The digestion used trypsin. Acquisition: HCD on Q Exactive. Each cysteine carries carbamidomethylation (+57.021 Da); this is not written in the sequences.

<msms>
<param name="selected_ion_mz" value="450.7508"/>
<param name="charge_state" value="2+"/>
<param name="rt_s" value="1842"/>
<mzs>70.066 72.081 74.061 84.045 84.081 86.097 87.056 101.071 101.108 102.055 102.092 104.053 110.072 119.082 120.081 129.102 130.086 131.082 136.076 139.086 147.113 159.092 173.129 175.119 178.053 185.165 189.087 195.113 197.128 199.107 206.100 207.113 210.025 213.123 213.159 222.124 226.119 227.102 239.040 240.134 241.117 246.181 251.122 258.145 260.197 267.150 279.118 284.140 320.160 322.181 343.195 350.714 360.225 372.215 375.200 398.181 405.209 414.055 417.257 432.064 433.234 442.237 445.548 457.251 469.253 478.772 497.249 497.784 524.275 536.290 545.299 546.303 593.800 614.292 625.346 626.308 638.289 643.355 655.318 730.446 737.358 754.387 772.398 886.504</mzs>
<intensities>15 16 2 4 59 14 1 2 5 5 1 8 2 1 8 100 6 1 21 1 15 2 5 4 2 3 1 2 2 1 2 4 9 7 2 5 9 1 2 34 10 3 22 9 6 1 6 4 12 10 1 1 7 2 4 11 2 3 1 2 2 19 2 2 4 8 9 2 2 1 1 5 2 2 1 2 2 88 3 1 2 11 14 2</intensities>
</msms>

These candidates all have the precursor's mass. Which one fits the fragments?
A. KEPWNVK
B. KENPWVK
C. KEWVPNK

A

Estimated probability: 0.99
Annotation: 70.066 (imm P), 72.081 (imm V), 84.045 (imm E-H2O), 84.081 (imm K-NH3), 87.056 (imm N), 101.108 (a(1)), 102.055 (imm E), 129.102 (y(1)-H2O), 130.086 (y(1)-NH3), 147.113 (y(1)), 159.092 (imm W), 199.107 (internal-EP-CO), 227.102 (internal-EP), 240.134 (b(2)-H2O), 241.117 (b(2)-NH3), 246.181 (y(2)), 258.145 (b(2)), 284.140 (internal-PW), 322.181 (y(5)^2+), 343.195 (y(3)-NH3), 360.225 (y(3)), 398.181 (internal-PWN), 442.237 (precursor-NH3^2+), 497.249 (internal-PWNV), 546.303 (y(4)), 638.289 (b(5)-NH3), 643.355 (y(5)), 655.318 (b(5)), 737.358 (b(6)-NH3), 754.387 (b(6)), 772.398 (y(6))